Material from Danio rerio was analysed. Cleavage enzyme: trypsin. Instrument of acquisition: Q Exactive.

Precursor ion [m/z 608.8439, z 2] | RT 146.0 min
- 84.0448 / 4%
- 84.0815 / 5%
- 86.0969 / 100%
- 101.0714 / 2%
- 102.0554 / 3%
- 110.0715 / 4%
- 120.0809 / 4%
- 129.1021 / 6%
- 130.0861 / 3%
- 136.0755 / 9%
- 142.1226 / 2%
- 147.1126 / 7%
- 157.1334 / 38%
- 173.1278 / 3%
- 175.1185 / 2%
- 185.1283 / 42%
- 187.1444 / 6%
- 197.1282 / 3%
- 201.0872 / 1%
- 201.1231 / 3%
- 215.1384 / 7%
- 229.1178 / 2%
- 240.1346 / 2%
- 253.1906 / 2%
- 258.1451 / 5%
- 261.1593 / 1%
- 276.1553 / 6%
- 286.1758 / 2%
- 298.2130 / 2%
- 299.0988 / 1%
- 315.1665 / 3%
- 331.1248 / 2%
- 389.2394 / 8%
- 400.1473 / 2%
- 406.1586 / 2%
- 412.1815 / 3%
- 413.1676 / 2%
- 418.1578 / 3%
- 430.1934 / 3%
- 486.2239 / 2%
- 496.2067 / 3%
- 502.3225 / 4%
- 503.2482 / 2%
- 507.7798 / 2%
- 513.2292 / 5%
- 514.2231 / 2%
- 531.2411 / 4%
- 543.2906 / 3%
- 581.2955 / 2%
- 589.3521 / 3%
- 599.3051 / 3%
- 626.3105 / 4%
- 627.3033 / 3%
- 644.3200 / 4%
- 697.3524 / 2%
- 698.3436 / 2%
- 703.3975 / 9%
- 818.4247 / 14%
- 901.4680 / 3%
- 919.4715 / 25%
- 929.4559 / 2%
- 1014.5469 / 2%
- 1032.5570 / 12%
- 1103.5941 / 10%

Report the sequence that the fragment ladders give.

With a charge of 2+, the precursor at m/z 608.8439 amounts to 1215.673 Da as a neutral molecule.

Series: y; read from: C-terminus; start: water plus a proton (19.018):
y1 147.1126: +128.0948 = K
y2 276.1553: +129.0427 = E
y3 389.2394: +113.0841 = L/I
y4 502.3225: +113.0831 = L/I
y5 589.3521: +87.0296 = S
y6 703.3975: +114.0454 = N
y7 818.4247: +115.0272 = D
y8 919.4715: +101.0468 = T
y9 1032.5570: +113.0855 = L/I
y10 1103.5941: +71.0371 = A
How far from the last y ion to MH+? 113.09 = L/I

b ions: N-terminus first, starting mass one proton (1.007):
b2 185.1283: +184.1210 = a gap, perhaps A + L/I
b3 298.2130: +113.0847 = L/I

This spectrum was matched to IALTDNSLIEK, which has a computed mass of 1215.671 Da. These steps cannot tell L from I.

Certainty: 99%
Peak annotations:
immonium E-H2O	84.0448
immonium K-NH3	84.0815
immonium L/I	86.0969
immonium E	102.0554
y1-H2O	129.1021
y1-NH3	130.0861
y1	147.1126
a2	157.1334
internal SL-CO	173.1278
b2	185.1283
internal LT-CO	187.1444
internal LT-H2O	197.1282
internal SL	201.1231
internal LT	215.1384
y2-H2O	258.1451
y2	276.1553
y5-H2O^2	286.1758
b3	298.2130
internal NSL	315.1665
internal TDN	331.1248
y3	389.2394
internal TDNS	418.1578
internal DNSL	430.1934
y4	502.3225
y9-H2O^2	507.7798
y10-H2O^2	543.2906
y5	589.3521
b7-H2O	697.3524
y6	703.3975
y7	818.4247
y8-H2O	901.4680
y8	919.4715
y9-H2O	1014.5469
y9	1032.5570
y10	1103.5941